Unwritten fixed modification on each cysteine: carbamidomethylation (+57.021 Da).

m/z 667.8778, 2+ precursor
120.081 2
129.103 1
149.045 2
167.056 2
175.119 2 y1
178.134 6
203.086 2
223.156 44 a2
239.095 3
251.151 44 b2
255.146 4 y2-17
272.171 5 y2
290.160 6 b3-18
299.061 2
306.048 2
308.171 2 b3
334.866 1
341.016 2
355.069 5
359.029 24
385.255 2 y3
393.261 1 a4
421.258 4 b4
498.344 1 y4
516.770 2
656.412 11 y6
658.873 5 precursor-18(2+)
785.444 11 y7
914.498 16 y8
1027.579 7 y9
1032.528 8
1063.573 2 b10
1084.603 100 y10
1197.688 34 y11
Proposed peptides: {"HLGLEEGTILPR": "almost certain, 99%"}
Modified residues: none | Theoretical neutral mass: 1333.7354 Da | Error: +4.2 ppm | Cleavages seen: 10 of 11 | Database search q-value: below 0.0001 | Protein's organism: Brucella abortus | Observed mass: 1333.741 Da | Residues the ladder does not order: G7-T8

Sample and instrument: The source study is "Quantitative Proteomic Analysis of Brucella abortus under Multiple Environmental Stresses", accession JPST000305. Sample from Brucella abortus. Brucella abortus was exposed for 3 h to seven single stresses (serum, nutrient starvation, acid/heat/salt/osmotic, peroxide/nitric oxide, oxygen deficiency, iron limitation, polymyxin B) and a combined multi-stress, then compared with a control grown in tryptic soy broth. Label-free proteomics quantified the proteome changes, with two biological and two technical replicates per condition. Experimental condition: strain: 104-M; material: cells. Digestion: trypsin. The instrument used was Q Exactive.